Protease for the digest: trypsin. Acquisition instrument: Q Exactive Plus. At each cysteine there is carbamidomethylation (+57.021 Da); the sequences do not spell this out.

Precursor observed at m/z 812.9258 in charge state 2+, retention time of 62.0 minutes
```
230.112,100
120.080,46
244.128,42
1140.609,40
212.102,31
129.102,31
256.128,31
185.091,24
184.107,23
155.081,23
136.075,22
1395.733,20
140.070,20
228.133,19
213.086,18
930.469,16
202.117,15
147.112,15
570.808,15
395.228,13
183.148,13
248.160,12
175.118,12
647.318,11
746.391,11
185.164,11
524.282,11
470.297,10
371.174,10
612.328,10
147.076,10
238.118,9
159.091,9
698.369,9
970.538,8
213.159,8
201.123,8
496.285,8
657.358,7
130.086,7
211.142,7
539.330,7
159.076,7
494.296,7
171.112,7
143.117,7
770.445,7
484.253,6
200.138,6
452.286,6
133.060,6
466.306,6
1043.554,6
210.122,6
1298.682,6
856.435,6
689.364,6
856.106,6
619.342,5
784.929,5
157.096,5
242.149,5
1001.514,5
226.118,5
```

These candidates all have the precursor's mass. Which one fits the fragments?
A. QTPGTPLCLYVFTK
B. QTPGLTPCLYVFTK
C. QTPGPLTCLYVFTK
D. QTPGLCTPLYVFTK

Selected: A, QTPGTPLCLYVFTK. Matched b and y ions: 14 for A, 11 for B, 11 for C and 10 for D.

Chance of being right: 99%
Matched peaks: 147.112 y1, 248.160 y2, 395.228 y3, 494.296 y4, 657.358 y5, 770.445 y6, 930.469 y7, 1043.554 y8, 1140.609 y9, 570.808 y9^2+, 1298.682 y11, 1395.733 y12, 698.369 y12^2+, 230.112 b2, 129.102 y1-H2O, 130.086 y1-NH3, 612.328 y10-H2O^2+, 689.364 y12-H2O^2+, 212.102 b2-H2O, 213.086 b2-NH3, 202.117 a2, 155.081 int. PG, 159.076 int. GT, 183.148 int. PL-CO, 211.142 int. PL, 238.118 int. TPG-H2O, 256.128 int. TPG, 371.174 int. PLC, 647.318 int. PLCLY, 746.391 int. PLCLYV, 120.080 Imm-F, 136.075 Imm-Y